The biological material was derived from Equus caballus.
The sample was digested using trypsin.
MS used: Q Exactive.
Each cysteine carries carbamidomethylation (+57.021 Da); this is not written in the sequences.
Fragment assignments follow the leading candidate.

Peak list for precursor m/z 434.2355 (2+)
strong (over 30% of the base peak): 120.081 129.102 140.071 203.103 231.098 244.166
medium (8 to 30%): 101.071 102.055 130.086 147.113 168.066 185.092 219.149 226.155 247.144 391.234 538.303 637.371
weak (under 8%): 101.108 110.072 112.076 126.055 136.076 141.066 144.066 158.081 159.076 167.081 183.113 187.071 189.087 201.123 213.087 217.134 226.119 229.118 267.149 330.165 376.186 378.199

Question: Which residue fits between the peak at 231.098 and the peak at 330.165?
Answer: Taking the difference yields 99.067, in agreement with valine (V), residue mass 99.068.

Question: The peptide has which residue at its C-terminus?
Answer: Lysine [K].

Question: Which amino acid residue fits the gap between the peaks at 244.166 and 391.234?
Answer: The observed gap, 147.068, agrees with the residue mass of phenylalanine (F), 147.068.

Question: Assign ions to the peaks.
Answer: y1 at 147.113, y2 at 244.166, y3 at 391.234, y4 at 538.303, y5 at 637.371, b2 at 231.098, b3 at 330.165, y1-H2O at 129.102, y1-NH3 at 130.086, y2-H2O at 226.155, b2-H2O at 213.087, a2 at 203.103, internal EV-CO at 201.123, internal VF-CO at 219.149, internal EV at 229.118, internal VF at 247.144, internal EVF at 376.186, K immonium at 101.108, E immonium at 102.055, F immonium at 120.081

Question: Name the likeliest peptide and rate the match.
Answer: TEVFFPK
Confidence in the match: 0.99